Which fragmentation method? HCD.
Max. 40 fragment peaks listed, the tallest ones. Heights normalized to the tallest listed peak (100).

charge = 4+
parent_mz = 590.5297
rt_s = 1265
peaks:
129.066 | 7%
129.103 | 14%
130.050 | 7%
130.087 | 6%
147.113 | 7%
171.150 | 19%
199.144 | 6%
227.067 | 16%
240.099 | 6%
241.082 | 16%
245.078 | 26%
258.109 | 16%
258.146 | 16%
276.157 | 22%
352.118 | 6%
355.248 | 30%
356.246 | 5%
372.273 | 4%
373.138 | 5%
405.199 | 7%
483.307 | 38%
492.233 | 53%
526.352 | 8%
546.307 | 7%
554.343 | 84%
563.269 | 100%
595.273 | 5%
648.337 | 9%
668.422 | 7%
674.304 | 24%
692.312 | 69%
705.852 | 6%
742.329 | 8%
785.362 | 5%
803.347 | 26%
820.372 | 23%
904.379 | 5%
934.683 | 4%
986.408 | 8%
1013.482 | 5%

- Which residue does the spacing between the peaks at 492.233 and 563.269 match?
  gap=71.036; residue=alanine (A); residue mass=71.037

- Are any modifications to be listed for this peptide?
  No modifications to list.

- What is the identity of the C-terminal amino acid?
  It is lysine (K).

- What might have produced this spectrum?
  RVVQAPKEEEEDEQEASEEK
Match confidence: almost certain
Also possible: none found

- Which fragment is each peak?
  y1-18	129.103
y1-17	130.087
y1	147.113
internal VV-28	171.150
internal VV	199.144
internal ED-18	227.067
internal EQ-18	240.099
internal ED	245.078
internal EQ	258.109
y2-18	258.146
y2	276.157
b3	355.248
internal DEQ	373.138
y3	405.199
b4	483.307
y4	492.233
a5	526.352
b5	554.343
y5	563.269
b11^2	648.337
y6-18	674.304
y6	692.312
b12^2	705.852
internal PKEEEE	742.329
y7-17	803.347
y7	820.372

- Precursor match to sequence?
  Using the theoretical m/z of 590.5278, one obtains an error of +3.1 ppm.

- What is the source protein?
  Protein Z-dependent protease inhibitor (SERPINA10, Q9UK55), residues 40 to 59.

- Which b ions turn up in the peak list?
  b3, b4, b5, b11 and b12.